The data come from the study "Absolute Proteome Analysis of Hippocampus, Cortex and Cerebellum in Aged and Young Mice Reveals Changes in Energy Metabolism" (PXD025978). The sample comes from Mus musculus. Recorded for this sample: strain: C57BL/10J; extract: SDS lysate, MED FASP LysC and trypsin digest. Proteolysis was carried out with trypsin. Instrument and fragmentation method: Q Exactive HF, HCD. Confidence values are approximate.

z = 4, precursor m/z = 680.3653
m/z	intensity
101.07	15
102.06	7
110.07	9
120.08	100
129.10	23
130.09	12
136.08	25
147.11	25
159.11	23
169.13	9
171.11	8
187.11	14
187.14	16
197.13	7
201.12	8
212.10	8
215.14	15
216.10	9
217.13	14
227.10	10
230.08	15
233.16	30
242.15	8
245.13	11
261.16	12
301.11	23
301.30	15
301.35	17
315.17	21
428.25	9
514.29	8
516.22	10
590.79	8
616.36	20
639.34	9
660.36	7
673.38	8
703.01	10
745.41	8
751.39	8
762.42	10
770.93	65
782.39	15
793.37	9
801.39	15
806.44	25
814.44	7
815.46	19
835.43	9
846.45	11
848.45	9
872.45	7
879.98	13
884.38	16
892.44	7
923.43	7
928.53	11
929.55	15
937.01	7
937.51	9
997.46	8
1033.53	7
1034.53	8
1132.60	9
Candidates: {"SVQLYGPTNFAPVINHVARYASSVK": "90%"}
Share of listed intensity explained: 49% | Cleavages seen: 8 of 24 | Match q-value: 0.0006 | Source protein: Copine-8 (Cpne8, Q9DC53) | Residues: 419-443 | Taxon: Mus musculus | Observed mass: 2717.432 Da
What each peak is:
101.07,imm(Q)
110.07,imm(H)
120.08,imm(F)
129.10,y(1)-H2O
130.09,y(1)-NH3
136.08,imm(Y)
147.11,y(1)
159.11,a(2)
169.13,int. PV-CO
171.11,int. VA
187.11,b(2)
197.13,int. PV
216.10,int. TN
242.15,int. QL
315.17,b(3)
428.25,b(4)
514.29,y(14) 3+
762.42,y(14)-NH3 2+
770.93,y(14) 2+
806.44,y(15) 2+
879.98,y(16) 2+
937.01,y(17) 2+
937.51,y(17) 2+ isotope